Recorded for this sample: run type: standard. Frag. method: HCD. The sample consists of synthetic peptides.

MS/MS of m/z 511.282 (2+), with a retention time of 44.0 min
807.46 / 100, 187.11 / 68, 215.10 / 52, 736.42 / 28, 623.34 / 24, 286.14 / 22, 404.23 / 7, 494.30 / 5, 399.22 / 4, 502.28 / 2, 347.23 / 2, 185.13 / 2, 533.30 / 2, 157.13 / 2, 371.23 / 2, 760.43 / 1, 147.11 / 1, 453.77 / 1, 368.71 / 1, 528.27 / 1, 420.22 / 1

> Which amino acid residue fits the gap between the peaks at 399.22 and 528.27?
The peaks are 129.05 apart, matching glutamate (E) with residue mass 129.04.

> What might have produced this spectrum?
DVAIEFSLK (almost certain)

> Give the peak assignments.
147.11: y1
157.13: int. AI-CO
185.13: int. AI
187.11: a2
215.10: b2
286.14: b3
347.23: y3
368.71: y6²⁺
371.23: a4
399.22: b4
404.23: y7²⁺
453.77: y8²⁺
494.30: y4
502.28: precursor-H2O²⁺
528.27: b5
623.34: y5
736.42: y6
807.46: y7

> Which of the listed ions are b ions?
b2, b3, b4 and b5.

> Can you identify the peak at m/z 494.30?
The peak at m/z 494.30 comes from y4, that is, the last 4 residues (FSLK), charge 1+.